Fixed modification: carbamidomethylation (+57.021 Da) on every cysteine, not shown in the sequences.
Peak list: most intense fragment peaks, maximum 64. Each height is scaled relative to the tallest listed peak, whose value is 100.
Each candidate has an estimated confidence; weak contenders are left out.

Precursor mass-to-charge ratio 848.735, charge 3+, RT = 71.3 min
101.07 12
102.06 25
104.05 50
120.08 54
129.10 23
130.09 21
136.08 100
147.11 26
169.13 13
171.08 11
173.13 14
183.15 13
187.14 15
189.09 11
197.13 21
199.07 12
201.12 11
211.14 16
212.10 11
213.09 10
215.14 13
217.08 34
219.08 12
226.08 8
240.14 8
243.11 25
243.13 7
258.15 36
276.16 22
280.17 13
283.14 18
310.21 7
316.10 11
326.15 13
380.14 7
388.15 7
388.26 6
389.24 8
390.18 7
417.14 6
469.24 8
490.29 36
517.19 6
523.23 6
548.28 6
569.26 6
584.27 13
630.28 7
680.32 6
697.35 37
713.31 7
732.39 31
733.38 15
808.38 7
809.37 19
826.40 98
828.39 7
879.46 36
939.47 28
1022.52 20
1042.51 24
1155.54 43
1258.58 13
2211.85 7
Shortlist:
1) LPVTGNDEITDMSEYFNQTIEK | 99%
Modifications: none
Monoisotopic mass: 2543.1737 Da
Explained intensity: 80%
Protein: Methyl-accepting chemotaxis protein (HMPREF9195_01424, A0AA87NLM5)
Protein positions: 340-361
Observed mass: 2543.183 Da
Labelled peaks:
101.07 immonium Q
102.06 immonium E
104.05 immonium M
120.08 immonium F
129.10 y1-18
130.09 y1-17
136.08 immonium Y
147.11 y1
169.13 int PV-28
173.13 int VT-28
183.15 a2
187.14 int IT-28
189.09 int TD-28
197.13 int PV
199.07 int TD-18
201.12 int VT
211.14 b2
215.14 int IT
217.08 int TD
219.08 int MS
243.11 int NQ
243.13 int EI
258.15 y2-18
276.16 y2
310.21 b3
380.14 int SEY
388.15 int TGND
389.24 y3
390.18 int FNQ
469.24 int PVTGN
490.29 y4
584.27 int PVTGND
680.32 b7-17
697.35 b7
732.39 y6
808.38 b8-18
809.37 b8-17
826.40 b8
879.46 y7
939.47 b9
1022.52 b10-18
1042.51 y8

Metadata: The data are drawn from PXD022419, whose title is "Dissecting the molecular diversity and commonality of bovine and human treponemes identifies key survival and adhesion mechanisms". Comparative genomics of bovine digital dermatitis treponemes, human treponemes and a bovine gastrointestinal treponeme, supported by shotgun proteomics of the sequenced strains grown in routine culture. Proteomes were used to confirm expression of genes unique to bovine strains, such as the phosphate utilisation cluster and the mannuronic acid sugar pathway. Sample details: material: cell pellet. Digestion was done with trypsin. Mass spectrometer used: Q Exactive.